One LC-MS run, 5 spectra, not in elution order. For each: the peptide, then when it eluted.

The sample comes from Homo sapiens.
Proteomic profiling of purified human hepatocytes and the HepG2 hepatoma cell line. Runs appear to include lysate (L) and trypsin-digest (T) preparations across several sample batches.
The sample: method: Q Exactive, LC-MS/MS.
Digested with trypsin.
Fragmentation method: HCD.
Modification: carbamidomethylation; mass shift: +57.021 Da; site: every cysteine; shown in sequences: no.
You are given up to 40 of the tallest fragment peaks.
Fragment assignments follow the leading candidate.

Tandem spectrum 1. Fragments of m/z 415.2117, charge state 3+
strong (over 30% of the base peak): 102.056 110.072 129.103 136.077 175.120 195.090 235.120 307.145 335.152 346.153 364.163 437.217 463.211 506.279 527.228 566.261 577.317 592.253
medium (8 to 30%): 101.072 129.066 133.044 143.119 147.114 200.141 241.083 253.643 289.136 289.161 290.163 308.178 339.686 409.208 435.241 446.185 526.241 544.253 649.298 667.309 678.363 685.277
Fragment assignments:
* 147.11 = y1
* 307.15 = y2
* 435.24 = y3
* 506.28 = y4
* 253.64 = y4++
* 577.32 = y5
* 289.16 = y5++
* 678.36 = y6
* 339.69 = y6++
* 195.09 = b2
* 308.18 = b3
* 437.22 = b4
* 566.26 = b5
* 667.31 = b6
* 129.10 = y1-H2O
* 289.14 = y2-H2O
* 290.16 = b3-H2O
* 649.30 = b6-H2O
* 409.21 = precursor-H2O+++
* 200.14 = internal AK
* 102.06 = imm E
* 110.07 = imm H
* 133.04 = imm C(cam)
Sequences that fit:
1. HGLEETAAKCK [0.99]
Retention time: 13.8 min

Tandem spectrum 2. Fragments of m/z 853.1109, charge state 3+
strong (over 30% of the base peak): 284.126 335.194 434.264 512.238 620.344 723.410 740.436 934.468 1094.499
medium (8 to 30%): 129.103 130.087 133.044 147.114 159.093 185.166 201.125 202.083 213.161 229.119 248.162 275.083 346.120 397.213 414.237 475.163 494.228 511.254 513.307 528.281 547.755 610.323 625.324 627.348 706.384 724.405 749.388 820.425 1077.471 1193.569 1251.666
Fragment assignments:
* 147.11 = y1
* 248.16 = y2
* 335.19 = y3
* 434.26 = y4
* 620.34 = y5
* 749.39 = y6
* 820.43 = y7
* 934.47 = y8
* 1094.50 = y9
* 547.76 = y9++
* 1193.57 = y10
* 213.16 = b2
* 414.24 = b4
* 513.31 = b5
* 627.35 = b6
* 740.44 = b7
* 1251.67 = b12
* 129.10 = y1-H2O
* 130.09 = y1-NH3
* 1077.47 = y9-NH3
* 397.21 = b4-NH3
* 610.32 = b6-NH3
* 723.41 = b7-NH3
* 185.17 = a2
* 201.13 = internal LS
* 202.08 = internal SN
* 229.12 = internal DL
* 275.08 = internal CN
* 284.13 = internal PAD
* 346.12 = internal CNA
* 475.16 = internal CNAE
* 512.24 = internal PADLD
* 625.32 = internal PADLDL
* 133.04 = imm C(cam)
Sequences that fit:
1. VLSNVNLPADLDLVCNAEWVSTK [0.99]
Retention time: 207.3 min

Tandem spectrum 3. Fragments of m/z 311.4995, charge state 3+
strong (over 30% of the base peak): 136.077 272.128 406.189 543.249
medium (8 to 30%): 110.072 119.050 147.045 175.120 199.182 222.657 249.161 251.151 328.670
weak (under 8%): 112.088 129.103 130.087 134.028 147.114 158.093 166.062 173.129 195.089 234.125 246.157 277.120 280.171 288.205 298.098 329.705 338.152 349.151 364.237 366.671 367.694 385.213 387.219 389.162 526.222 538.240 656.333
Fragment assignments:
* 175.12 = y1
* 246.16 = y2
* 406.19 = y3
* 543.25 = y4
* 272.13 = y4++
* 656.33 = y5
* 328.67 = y5++
* 385.21 = y6++
* 158.09 = y1-NH3
* 389.16 = y3-NH3
* 526.22 = y4-NH3
* 249.16 = a2
* 251.15 = internal LH
* 298.10 = internal HC
* 364.24 = internal LLH
* 110.07 = imm H
* 112.09 = imm R-NH3
* 136.08 = imm Y
Sequences that fit:
1. YLLHCAR [0.99]
Retention time: 28.3 min

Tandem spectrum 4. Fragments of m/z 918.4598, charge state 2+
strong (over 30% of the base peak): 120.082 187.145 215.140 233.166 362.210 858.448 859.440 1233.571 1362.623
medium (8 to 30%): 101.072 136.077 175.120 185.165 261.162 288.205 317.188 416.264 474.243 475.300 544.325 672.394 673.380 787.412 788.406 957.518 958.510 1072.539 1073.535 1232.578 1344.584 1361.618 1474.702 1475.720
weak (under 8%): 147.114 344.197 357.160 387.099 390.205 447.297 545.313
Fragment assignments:
* 175.12 = y1
* 288.21 = y2
* 416.26 = y3
* 544.33 = y4
* 787.41 = y6
* 858.45 = y7
* 957.52 = y8
* 1072.54 = y9
* 1232.58 = y10
* 1361.62 = y11
* 1474.70 = y12
* 215.14 = b2
* 362.21 = b3
* 1344.58 = y11-NH3
* 344.20 = b3-H2O
* 187.15 = a2
* 233.17 = internal LF-CO
* 261.16 = internal LF
* 390.21 = internal FIQ[Deamidated]
* 101.07 = imm Q
* 120.08 = imm F
* 1233.57 = y10 isotope
* 1362.62 = y11 isotope
Sequences that fit:
1. TLFIQ[Deamidated]CDVADQQQLR [0.99]
Retention time: 127.9 min

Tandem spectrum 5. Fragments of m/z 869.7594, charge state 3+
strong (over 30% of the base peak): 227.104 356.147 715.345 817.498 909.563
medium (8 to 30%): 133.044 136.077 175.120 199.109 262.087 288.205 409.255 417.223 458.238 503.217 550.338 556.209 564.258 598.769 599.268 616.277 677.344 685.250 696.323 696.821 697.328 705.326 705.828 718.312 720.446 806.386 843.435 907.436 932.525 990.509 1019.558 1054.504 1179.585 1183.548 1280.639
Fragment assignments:
* 175.12 = y1
* 288.21 = y2
* 550.34 = y4
* 720.45 = y6
* 817.50 = y7
* 409.26 = y7++
* 932.53 = y8
* 1019.56 = y9
* 1179.59 = y10
* 1280.64 = y11
* 616.28 = b5
* 715.35 = b6
* 697.33 = b6-H2O
* 598.77 = b11-H2O++
* 705.83 = b13-H2O++
* 199.11 = internal PE-CO
* 227.10 = internal PE
* 262.09 = internal TC
* 133.04 = imm C(cam)
* 136.08 = imm Y
* 599.27 = b11-H2O++ isotope
Sequences that fit:
1. YN[Deamidated]SHLVPEDGTLTCSDPGIYVLR [0.99]
Retention time: 160.0 min